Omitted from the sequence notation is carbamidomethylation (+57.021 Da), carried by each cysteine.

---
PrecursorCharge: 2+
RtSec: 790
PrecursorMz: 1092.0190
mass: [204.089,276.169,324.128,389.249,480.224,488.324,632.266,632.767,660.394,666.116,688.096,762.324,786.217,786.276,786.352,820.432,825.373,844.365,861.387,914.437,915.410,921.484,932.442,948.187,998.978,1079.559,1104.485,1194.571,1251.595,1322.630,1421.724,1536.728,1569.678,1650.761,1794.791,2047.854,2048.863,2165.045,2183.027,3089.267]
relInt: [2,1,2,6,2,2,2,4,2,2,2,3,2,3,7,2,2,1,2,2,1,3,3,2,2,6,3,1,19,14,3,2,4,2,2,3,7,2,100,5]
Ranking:
  SVASSTNDVAGDGTTCATVLTR: high, 99%
Chemical formula: C86H147N27O37S; Calculated monoisotopic mass: 2182.0172 Da; Error: +2.9 ppm; Explained intensity: 78%; Backbone bonds with an ion: 14 of 21; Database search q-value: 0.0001; Neutral mass: 2182.023 Da; Order not fixed by the main ion series: S1-V2, A3-T6, G13-T14, A17-T18, T21-R22
Interpreted peaks: 276.17 -> y(2), 389.25 -> y(3), 488.32 -> y(4), 660.39 -> y(6), 762.32 -> b(8), 820.43 -> y(7), 844.37 -> b(9)-NH3, 861.39 -> b(9), 914.44 -> b(10)-H2O, 915.41 -> b(10)-NH3, 921.48 -> y(8), 932.44 -> b(10), 998.98 -> y(20)^2, 1079.56 -> y(10), 1104.49 -> b(12), 1194.57 -> y(11), 1251.60 -> y(12), 1322.63 -> y(13), 1421.72 -> y(14), 1536.73 -> y(15), 1650.76 -> y(16), 1794.79 -> b(19), 2183.03 -> precursor

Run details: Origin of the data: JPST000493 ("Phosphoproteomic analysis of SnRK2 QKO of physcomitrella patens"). Experimental condition: organism: Physcomitrella patens. Peptides were produced with trypsin as the protease. The instrument used was TripleTOF 5600.